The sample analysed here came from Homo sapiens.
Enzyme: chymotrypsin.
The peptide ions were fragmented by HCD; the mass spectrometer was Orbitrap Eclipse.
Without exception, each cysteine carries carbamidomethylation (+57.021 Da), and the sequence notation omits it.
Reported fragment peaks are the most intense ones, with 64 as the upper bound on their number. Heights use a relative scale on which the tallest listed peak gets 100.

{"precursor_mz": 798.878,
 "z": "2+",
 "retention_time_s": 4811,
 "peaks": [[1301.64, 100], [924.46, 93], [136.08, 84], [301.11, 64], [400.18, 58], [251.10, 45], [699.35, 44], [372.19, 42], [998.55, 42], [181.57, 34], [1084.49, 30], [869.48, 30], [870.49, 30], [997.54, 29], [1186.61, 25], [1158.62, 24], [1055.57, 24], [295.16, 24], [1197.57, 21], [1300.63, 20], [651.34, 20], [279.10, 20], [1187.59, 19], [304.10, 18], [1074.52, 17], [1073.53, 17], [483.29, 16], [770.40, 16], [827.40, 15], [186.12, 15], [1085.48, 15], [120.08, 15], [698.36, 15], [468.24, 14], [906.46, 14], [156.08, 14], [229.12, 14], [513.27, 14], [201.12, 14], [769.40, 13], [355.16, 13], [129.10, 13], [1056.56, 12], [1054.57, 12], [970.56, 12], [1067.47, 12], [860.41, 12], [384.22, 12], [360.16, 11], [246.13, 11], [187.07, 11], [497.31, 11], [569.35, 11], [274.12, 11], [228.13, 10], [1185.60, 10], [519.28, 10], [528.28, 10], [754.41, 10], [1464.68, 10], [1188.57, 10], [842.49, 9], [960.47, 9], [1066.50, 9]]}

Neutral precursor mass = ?
1595.741 Da, which is the difference m/z − 1.00728 multiplied by 2.

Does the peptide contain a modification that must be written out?
The answer is no.

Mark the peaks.
120.08 imm. F, 156.08 y1, 187.07 b2, 301.11 b3, 360.16 int. PDF, 372.19 a4, 400.18 b4, 513.27 b5, 699.35 y6, 827.40 y8, 924.46 y9, 1084.49 y10, 1197.57 y11

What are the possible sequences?
1. ADNVICPGAPDFLAH, probability 99%

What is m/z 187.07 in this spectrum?
That peak, m/z 187.07, is b2: the first 2 residues (AD), charge 1+.